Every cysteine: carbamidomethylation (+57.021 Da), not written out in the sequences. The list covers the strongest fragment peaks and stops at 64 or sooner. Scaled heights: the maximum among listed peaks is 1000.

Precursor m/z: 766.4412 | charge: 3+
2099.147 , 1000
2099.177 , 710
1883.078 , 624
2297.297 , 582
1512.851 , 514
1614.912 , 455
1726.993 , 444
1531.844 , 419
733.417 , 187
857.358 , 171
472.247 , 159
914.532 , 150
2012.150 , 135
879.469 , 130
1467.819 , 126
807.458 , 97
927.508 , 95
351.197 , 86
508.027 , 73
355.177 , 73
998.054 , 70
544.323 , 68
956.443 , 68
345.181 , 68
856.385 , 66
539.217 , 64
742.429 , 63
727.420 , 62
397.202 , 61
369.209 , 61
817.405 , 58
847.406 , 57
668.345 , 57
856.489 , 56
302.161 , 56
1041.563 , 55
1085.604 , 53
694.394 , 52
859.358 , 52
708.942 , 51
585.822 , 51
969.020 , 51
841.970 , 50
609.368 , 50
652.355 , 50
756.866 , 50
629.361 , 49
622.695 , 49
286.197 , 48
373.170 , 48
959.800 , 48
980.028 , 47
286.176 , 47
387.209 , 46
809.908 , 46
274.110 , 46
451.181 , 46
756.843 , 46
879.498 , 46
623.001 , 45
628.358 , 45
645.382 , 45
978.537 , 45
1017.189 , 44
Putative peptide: unassigned
Neutral mass: 2296.302 Da

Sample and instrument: Recorded for this sample: extract: PBS wash with protease inhibitors. Proteolysis was carried out with trypsin. Data were collected on timsTOF Pro.